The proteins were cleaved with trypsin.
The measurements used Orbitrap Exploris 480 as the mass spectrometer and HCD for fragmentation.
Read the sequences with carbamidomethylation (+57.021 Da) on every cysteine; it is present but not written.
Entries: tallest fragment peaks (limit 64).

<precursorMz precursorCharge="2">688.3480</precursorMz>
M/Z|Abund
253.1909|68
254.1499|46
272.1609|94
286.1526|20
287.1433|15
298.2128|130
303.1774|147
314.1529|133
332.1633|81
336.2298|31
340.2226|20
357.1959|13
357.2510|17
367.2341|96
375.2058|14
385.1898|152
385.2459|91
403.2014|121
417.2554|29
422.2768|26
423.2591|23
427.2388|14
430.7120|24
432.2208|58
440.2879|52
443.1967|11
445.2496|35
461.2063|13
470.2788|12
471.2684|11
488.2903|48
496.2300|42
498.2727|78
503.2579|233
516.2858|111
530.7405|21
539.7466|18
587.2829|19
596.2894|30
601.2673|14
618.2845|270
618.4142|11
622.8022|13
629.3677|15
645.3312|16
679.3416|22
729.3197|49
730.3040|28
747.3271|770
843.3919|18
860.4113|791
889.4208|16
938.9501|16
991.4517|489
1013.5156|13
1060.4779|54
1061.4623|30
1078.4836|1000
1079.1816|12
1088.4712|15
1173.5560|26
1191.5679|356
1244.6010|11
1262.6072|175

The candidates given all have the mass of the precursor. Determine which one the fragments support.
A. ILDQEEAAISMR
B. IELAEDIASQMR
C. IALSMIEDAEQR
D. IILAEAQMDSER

C, that is, IALSMIEDAEQR. How many b and y ions does each candidate match? 1 for A, 1 for B, 18 for C and 1 for D.

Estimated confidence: 0.99
Ion assignments: ALS-H2O internal = 254.1499 | ALS internal = 272.1609 | y(2)-NH3 = 286.1526 | b(3) = 298.2128 | y(2) = 303.1774 | LSM-H2O internal = 314.1529 | LSM internal = 332.1633 | a(4) = 357.2510 | b(4)-H2O = 367.2341 | b(4) = 385.2459 | ALSM internal = 403.2014 | y(7)(2+) = 430.7120 | y(3) = 432.2208 | LSMI internal = 445.2496 | SMIE internal = 461.2063 | a(5) = 488.2903 | y(8)(2+) = 496.2300 | b(5)-H2O = 498.2727 | y(4) = 503.2579 | b(5) = 516.2858 | y(9)-H2O(2+) = 530.7405 | y(9)(2+) = 539.7466 | y(10)-H2O(2+) = 587.2829 | y(10)(2+) = 596.2894 | y(5) = 618.2845 | y(11)-H2O(2+) = 622.8022 | b(6) = 629.3677 | precursor-H2O(2+) = 679.3416 | y(6)-H2O = 729.3197 | y(6)-NH3 = 730.3040 | y(6) = 747.3271 | y(7)-NH3 = 843.3919 | y(7) = 860.4113 | y(8) = 991.4517 | y(9)-H2O = 1060.4779 | y(9)-NH3 = 1061.4623 | y(9) = 1078.4836 | y(10)-H2O = 1173.5560 | y(10) = 1191.5679 | y(11)-H2O = 1244.6010 | y(11) = 1262.6072